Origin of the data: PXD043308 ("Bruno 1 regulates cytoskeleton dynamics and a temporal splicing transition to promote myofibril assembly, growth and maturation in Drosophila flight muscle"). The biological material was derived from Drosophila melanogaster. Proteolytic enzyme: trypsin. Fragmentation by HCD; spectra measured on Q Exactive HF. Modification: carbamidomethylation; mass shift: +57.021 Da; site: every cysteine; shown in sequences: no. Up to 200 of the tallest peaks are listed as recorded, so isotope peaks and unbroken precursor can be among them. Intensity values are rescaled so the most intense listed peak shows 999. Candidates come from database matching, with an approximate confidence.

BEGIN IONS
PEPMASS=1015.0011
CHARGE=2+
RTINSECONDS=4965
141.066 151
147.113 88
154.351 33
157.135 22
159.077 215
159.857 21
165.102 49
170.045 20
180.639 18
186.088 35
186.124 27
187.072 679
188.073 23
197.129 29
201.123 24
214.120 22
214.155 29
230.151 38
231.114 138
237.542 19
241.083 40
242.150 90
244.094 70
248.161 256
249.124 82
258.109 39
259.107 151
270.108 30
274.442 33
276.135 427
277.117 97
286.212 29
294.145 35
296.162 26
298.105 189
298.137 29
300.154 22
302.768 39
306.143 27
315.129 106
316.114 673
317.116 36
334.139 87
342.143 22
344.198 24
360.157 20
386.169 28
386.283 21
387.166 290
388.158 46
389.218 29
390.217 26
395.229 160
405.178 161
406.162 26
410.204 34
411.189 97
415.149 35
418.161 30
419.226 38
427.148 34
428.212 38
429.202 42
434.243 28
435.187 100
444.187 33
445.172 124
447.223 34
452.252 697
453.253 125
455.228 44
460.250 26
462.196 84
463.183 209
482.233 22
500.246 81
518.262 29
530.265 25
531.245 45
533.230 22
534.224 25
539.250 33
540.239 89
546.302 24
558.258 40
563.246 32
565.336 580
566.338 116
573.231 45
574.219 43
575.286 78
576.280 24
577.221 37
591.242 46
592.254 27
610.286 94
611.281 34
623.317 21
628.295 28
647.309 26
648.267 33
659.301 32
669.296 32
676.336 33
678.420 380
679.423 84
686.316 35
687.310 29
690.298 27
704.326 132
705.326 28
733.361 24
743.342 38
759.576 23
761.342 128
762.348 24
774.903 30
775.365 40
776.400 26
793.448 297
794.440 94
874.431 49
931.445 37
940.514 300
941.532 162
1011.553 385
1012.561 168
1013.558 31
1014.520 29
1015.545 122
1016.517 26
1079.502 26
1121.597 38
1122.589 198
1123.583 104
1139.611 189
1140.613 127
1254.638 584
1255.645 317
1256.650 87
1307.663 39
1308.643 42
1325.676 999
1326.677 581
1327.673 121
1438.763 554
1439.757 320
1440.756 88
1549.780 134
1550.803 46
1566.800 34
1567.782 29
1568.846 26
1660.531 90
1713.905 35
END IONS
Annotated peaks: 147.11 y(1) +K, 248.16 y(2) +T, 395.23 y(3) +F, 452.25 y(4) +G, 565.34 y(5) +L, 678.42 y(6) +I, 793.45 y(7) +D, 940.51 y(8) +F, 1011.55 y(9) +A, 1139.61 y(10) +Q, 1254.64 y(11) +D, 1325.68 y(12) +A, 1438.76 y(13) +L, 187.07 b(2) +GE, 316.11 b(3) +E, 463.18 b(4) +F, 591.24 b(5) +Q, 704.33 b(6) +L, 775.37 b(7) +A, 230.15 y(2)-H2O, 434.24 y(4)-H2O, 1121.60 y(10)-H2O, 1122.59 y(10)-NH3, 1307.66 y(12)-H2O, 1308.64 y(12)-NH3, 1549.78 y(14)-NH3, 774.90 y(14)-H2O 2+, 298.11 b(3)-H2O, 445.17 b(4)-H2O, 573.23 b(5)-H2O, 574.22 b(5)-NH3, 686.32 b(6)-H2O, 159.08 a(2), 435.19 a(4), 563.25 a(5), 676.34 a(6), 214.16 int. QL-CO, 231.11 int. FT-H2O, 242.15 int. QL, 244.09 int. DQ, 249.12 int. FT, 259.11 int. EF-H2O, 276.14 int. FQ, 277.12 int. EF, 300.15 int. LAD, 306.14 int. GFT, 315.13 int. ADQ, 334.14 int. AFD, 386.17 int. ADQA, 387.17 int. EFQ-H2O, 389.22 int. FQL, 405.18 int. EFQ, 406.16 int. EEF, 419.23 int. LGFT, 428.21 int. QLAD, 447.22 int. AFDI, 462.20 int. DQAF, 518.26 int. EFQL, 534.22 int. EEFQ, 188.07 b(2) iso1, 317.12 b(3) iso1, 453.25 y(4) iso1, 566.34 y(5) iso1, 679.42 y(6) iso1, 705.33 b(6) iso1, 1012.56 y(9) iso1, 1013.56 y(9) iso2, 1123.58 y(10)-NH3 iso1, 1140.61 y(10) iso1, 1255.65 y(11) iso1, 1256.65 y(11) iso2, 1326.68 y(12) iso1, 1327.67 y(12) iso2, 1439.76 y(13) iso1, 1440.76 y(13) iso2
Sequence: GEEFQLADQAFDILGFTK
Confidence in the match: 0.99
Close rivals: nothing close
Mass error: +1.8 ppm | Peptide ends: one end was not made by the enzyme | Stretches of unproven order: G1-E2